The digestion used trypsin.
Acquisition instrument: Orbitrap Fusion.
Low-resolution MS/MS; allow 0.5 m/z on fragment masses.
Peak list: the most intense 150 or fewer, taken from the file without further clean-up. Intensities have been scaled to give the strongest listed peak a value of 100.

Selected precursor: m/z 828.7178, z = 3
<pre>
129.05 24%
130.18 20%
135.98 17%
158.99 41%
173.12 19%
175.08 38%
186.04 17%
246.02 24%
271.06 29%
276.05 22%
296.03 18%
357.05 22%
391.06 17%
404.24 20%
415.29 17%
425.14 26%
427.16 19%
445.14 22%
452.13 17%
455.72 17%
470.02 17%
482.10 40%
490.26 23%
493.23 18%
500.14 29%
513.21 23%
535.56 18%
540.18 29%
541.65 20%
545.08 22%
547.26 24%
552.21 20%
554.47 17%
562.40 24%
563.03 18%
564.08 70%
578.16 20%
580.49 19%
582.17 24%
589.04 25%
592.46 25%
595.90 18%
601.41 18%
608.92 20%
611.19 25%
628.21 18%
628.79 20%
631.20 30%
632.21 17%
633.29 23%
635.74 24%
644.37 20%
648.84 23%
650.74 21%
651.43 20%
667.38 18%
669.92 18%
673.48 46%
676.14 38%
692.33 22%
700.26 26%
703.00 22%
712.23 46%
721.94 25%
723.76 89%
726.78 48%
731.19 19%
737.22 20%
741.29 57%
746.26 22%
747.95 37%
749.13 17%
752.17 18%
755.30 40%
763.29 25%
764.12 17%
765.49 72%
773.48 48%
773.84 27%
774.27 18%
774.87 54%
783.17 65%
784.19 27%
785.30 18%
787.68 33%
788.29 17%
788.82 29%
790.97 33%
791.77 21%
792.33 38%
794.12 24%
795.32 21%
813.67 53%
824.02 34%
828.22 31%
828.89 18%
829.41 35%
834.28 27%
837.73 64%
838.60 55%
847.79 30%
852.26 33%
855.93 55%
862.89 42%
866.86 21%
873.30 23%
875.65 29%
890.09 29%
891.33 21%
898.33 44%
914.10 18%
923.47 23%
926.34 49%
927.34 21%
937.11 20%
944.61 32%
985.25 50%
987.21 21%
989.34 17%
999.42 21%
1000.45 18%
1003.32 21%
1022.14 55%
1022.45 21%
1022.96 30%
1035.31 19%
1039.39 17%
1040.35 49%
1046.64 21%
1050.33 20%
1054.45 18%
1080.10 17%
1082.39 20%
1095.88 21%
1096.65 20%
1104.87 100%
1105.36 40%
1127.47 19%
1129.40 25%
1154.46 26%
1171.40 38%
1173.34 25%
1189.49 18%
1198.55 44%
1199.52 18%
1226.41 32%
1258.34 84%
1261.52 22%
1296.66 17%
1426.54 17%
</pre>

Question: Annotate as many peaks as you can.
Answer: 175.08 y(1), 482.10 y(3), 611.19 y(4), 712.23 y(5), 783.17 y(6), 898.33 y(7), 985.25 y(8), 1171.40 y(9), 1258.34 y(10), 1104.87 y(19)²⁺, 276.05 b(2), 999.42 b(9), 1127.47 b(10), 564.08 b(10)²⁺, 1226.41 b(11), 500.14 b(5)-H2O or b(9)²⁺, 158.99 imm. W, 784.19 y(6) M+1

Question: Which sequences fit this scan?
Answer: FQGANRPVEQVSWSDATEFC(cam)R
Confidence in the match: 98%
Runners-up: nothing close

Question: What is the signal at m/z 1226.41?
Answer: That peak, m/z 1226.41, is b(11): the first 11 residues (FQGANRPVEQV), charge 1+.